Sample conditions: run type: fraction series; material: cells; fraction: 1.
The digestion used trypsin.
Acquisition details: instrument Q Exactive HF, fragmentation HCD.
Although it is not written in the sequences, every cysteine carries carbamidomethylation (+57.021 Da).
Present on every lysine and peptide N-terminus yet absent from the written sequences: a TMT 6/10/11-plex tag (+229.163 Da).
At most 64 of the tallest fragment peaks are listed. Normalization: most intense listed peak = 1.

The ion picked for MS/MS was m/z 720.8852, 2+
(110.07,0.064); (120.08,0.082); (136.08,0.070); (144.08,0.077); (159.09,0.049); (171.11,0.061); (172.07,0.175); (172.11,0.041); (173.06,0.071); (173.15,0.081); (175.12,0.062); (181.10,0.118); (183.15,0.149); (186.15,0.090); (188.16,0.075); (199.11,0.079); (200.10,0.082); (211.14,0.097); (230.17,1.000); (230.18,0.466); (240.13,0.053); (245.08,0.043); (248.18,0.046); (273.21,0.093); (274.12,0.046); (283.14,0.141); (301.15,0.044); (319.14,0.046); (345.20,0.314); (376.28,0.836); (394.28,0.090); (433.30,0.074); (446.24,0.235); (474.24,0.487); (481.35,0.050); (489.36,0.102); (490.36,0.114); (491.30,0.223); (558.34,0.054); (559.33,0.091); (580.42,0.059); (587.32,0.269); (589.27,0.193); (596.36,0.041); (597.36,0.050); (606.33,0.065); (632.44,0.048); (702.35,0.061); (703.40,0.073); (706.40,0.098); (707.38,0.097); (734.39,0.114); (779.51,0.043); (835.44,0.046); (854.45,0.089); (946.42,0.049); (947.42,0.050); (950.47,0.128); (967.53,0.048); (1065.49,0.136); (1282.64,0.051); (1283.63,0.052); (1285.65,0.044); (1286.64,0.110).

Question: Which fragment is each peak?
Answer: 120.08 -> imm. F; 230.17 -> tag ion; 345.20 -> b1; 376.28 -> y1; 446.24 -> a2; 474.24 -> b2; 491.30 -> y2; 559.33 -> a3; 587.32 -> b3; 606.33 -> y3; 706.40 -> a4; 707.38 -> y4; 734.39 -> b4; 835.44 -> b5; 854.45 -> y5; 950.47 -> b6; 967.53 -> y6; 1065.49 -> b7

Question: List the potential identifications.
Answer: DELFTDDK (confidence 0.99)

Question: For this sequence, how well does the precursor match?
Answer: The theoretical m/z is 720.8848, which gives an error of +0.6 ppm.